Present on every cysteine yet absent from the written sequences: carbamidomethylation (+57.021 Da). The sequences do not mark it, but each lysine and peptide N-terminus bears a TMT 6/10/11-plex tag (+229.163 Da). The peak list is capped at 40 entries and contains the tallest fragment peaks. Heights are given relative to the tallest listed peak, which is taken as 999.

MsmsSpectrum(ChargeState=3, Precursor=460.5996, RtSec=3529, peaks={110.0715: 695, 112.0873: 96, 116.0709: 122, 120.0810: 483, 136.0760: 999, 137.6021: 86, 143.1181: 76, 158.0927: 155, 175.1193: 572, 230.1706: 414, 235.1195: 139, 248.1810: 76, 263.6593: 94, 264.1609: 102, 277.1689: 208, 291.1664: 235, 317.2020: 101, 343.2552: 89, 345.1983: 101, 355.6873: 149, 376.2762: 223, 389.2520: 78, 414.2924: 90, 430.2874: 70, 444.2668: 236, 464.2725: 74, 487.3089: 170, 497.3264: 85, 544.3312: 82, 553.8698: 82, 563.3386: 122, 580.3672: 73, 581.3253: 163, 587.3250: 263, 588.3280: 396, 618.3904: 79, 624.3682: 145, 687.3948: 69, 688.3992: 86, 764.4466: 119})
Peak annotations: 175.1193: y1 +R; 389.2520: y3 +LT; 263.6593: y4(2+) +H; 343.2552: b1 +L; 587.3250: b3 +ED; 158.0927: y1-NH3; 110.0715: immonium H; 112.0873: immonium R-NH3; 230.1706: cleaved tag
Top hit: LEDVAPHLTR
Reliability: near certain
Mods: only the fixed ones | Elemental formula: C58[13C]4H103N16[15N]O18 | Precursor error: -0.1 ppm | Explained intensity: 32% | Bonds covered: 5 of 9 | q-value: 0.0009 | Order not fixed by the main ion series: E2-D3, V4-P6, L8-T9

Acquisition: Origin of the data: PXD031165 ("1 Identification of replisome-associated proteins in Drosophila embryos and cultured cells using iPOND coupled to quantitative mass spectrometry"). The biological source of the sample is Drosophila melanogaster. EdU pulse (about 10 min) or thymidine chase (30 min), formaldehyde fixation, click biotinylation, streptavidin capture; trypsin digestion, TMT10plex labelling, MudPIT LC-MS/MS on Exploris 480 (embryos) or Q Exactive HF (S2 cells), Proteome Discoverer search results. Peptides were generated by digestion with trypsin. Fragmentation used: HCD.